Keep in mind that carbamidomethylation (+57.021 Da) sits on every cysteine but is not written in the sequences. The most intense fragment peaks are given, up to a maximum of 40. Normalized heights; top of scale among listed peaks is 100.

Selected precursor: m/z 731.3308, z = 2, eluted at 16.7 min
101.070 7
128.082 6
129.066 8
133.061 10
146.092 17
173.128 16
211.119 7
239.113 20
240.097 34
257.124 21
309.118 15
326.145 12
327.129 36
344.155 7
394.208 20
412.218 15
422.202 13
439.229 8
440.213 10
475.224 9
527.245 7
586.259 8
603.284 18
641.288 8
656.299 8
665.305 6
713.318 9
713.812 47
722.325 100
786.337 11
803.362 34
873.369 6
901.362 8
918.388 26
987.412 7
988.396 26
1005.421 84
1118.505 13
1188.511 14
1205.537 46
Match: QQSISDAEQRGEN (0.99)
Modified residues: none | Monoisotopic mass: 1460.6492 Da | Mass error: -1.4 ppm | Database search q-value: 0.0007 | Taxon: Homo sapiens | Measured neutral mass: 1460.647 Da
Interpreted peaks:
- y1, 133.06
- y4, 475.22
- y5, 603.28
- y7, 803.36
- y8, 918.39
- y9, 1005.42
- y10, 1118.51
- y11, 1205.54
- b2, 257.12
- b3, 344.16
- b12²⁺, 665.31
- y5-NH3, 586.26
- y7-NH3, 786.34
- y8-NH3, 901.36
- y9-H2O, 987.41
- y9-NH3, 988.40
- y11-NH3, 1188.51
- b2-H2O, 239.11
- b2-NH3, 240.10
- b3-H2O, 326.15
- b3-NH3, 327.13
- b4-H2O, 439.23
- b4-NH3, 440.21
- b5-NH3, 527.25
- b6-H2O, 641.29
- b12-H2O²⁺, 656.30
- a1, 101.07
- parent-H2O²⁺, 722.33

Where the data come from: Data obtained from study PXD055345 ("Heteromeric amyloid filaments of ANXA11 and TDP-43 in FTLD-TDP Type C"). The sample is from Homo sapiens. Experimental condition: material: prefrontal cortex, sarkosyl-insoluble filament extract; clinical group: FTLD-TDP type C; extract: sarkosyl-insoluble, chymotrypsin digest; fraction: 1. The digesting enzyme was chymotrypsin. Data were collected with HCD fragmentation on Q Exactive Plus.